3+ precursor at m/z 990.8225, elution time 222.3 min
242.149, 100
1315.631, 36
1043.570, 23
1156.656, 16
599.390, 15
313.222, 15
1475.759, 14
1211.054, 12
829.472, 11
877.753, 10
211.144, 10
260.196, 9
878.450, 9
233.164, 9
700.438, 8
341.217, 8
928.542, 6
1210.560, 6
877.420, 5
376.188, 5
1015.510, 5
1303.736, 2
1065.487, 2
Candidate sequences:
1. AVAVPIYQTTSFAFDDTQHGADLFDLK, probability 60%
Fragment assignments:
m/z 242.149: b3+
m/z 1315.631: y23++
m/z 313.222: a4+
m/z 1211.054: y21++ M+1
m/z 211.144: int PI
m/z 260.196: y2+
m/z 878.450: y8+
m/z 341.217: b4+
m/z 1210.560: y21++
m/z 376.188: int DLF
m/z 1015.510: y9+

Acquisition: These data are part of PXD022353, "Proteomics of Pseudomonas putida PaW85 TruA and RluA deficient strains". Source organism: Pseudomonas putida KT2440. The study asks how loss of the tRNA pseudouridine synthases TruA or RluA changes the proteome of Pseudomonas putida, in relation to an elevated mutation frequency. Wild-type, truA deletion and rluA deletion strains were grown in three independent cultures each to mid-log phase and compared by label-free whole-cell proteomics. Proteins were digested with trypsin. The mass spectrometer was LTQ Orbitrap XL.